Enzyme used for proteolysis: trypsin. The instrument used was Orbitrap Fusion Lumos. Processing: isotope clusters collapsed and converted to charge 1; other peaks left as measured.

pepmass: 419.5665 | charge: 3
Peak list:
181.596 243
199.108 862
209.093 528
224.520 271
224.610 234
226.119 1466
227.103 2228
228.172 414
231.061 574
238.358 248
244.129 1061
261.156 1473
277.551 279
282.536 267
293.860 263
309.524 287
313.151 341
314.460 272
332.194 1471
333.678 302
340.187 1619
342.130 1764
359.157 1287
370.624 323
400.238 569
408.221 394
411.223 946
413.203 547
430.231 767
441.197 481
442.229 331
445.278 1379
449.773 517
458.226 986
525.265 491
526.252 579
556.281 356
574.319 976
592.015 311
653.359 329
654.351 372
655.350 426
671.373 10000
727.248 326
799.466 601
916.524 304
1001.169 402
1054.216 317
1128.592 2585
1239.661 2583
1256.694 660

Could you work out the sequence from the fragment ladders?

Precursor neutral mass is 1255.678 Da (m/z 419.5665, charge state 3+).

y ions: C-terminus first, starting mass water plus a proton (19.018):
y2 261.156: +242.138 = a mass that would fit E + L/I, or K + N
y3 332.194: +71.038 = A
y4 445.278: +113.084 = L/I
y5 574.319: +129.041 = E
y6 671.373: +97.054 = P
y7 799.466: +128.093 = K
y 1128.592: +329.126 = a gap of unknown composition
Intact peptide (MH+) less the final y ion: 128.09 = K

b series from the N-terminal end, starting value H+ (1.007):
b2 244.129: +243.122 = a mass that would fit D + K, or R + S
b3 359.157: +115.028 = D
b4 458.226: +99.069 = V

From b 244.129, y 1128.592 and the neutral mass: 115.03 = D

These singly charged ions give only part of the sequence: KDDVKPELA<gap 242.138>. Read L as L or I.

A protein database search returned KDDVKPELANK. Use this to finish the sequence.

NK weighs 242.138, for the gap of 242.138.
Whole peptide: calculated 1255.677 Da, measured 1255.678.

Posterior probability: 0.99
Marked peaks: 261.156 [y2], 332.194 [y3], 445.278 [y4], 574.319 [y5], 671.373 [y6], 799.466 [y7], 400.238 [y7^2+], 449.773 [y8^2+], 1128.592 [y10], 244.129 [b2], 359.157 [b3], 458.226 [b4], 653.359 [y6-H2O], 654.351 [y6-NH3], 556.281 [y10-NH3^2+], 226.119 [b2-H2O], 227.103 [b2-NH3], 342.130 [b3-NH3], 441.197 [b4-NH3], 333.678 [b6-NH3^2+], 430.231 [a4], 1256.694 [precursor], 228.172 [int. VK], 231.061 [int. DD], 340.187 [int. PEL], 411.223 [int. PELA], 525.265 [int. PELAN]